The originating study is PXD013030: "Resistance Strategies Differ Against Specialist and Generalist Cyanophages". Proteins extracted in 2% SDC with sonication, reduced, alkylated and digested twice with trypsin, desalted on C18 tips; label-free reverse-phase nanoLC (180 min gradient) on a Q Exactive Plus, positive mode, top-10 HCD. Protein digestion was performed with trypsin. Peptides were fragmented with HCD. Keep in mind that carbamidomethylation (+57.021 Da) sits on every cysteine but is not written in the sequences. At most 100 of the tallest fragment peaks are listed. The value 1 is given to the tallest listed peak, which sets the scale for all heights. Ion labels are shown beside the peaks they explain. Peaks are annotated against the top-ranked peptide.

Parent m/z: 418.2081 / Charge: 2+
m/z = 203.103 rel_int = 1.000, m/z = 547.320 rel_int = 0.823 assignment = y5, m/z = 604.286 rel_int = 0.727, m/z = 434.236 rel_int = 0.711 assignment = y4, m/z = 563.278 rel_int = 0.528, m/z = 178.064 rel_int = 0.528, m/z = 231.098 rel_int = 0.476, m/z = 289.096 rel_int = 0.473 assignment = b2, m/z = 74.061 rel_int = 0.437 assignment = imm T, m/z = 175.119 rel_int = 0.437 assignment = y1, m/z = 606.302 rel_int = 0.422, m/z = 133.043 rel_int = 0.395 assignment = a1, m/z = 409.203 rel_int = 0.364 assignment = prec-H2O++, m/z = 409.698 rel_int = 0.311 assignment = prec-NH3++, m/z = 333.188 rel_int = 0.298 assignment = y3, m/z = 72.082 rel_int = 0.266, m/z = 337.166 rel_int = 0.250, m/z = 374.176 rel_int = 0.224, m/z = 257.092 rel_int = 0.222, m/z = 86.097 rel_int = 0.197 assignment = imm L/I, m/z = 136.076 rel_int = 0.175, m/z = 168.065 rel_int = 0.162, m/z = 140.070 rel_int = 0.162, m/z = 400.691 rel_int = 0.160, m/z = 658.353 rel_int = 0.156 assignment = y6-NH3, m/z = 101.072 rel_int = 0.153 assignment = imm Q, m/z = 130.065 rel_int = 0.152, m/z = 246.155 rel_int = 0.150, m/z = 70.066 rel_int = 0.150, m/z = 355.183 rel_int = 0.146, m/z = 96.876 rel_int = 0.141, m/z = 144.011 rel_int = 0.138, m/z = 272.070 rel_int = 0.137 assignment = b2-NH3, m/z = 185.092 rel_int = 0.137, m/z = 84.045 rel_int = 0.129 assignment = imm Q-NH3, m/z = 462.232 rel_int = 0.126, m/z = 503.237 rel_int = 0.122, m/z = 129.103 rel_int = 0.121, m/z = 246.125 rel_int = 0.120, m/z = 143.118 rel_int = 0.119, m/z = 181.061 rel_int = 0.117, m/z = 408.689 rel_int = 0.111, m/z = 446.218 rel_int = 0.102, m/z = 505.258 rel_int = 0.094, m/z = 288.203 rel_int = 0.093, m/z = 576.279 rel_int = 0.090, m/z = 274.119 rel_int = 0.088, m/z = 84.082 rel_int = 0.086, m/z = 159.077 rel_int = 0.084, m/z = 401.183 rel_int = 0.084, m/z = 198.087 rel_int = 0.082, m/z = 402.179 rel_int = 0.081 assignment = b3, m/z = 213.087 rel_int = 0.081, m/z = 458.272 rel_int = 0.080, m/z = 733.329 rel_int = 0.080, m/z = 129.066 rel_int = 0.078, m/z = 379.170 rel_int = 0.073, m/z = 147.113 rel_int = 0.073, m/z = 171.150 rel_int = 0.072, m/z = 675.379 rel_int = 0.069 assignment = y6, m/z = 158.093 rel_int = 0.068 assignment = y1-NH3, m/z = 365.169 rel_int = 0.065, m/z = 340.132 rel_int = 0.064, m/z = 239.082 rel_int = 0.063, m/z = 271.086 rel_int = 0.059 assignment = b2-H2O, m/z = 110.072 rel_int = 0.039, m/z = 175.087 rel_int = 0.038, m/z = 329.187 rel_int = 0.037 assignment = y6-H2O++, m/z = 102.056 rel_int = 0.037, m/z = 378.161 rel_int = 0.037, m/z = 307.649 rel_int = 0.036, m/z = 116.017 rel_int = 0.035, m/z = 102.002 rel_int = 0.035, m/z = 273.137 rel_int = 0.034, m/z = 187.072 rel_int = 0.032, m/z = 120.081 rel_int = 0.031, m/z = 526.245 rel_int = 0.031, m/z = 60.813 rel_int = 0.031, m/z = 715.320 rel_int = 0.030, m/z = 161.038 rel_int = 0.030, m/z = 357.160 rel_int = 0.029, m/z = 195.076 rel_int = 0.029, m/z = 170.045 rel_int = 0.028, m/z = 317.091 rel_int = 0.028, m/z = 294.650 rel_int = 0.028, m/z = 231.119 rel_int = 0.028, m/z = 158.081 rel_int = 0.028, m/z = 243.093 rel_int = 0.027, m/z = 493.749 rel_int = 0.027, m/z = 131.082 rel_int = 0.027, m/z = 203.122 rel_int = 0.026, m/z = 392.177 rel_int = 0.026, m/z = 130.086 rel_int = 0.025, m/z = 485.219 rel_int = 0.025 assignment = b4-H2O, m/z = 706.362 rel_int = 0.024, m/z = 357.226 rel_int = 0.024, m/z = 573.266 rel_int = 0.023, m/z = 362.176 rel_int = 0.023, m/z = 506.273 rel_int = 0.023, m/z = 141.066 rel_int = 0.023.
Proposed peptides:
1. CQLTGTR | 98%
Modified residues: only the fixed ones
Chemical formula: C32H58N12O12S
Monoisotopic mass: 834.4018 Da
Explained intensity: 36%
Bond coverage: 5 of 6
Neutral mass: 834.402 Da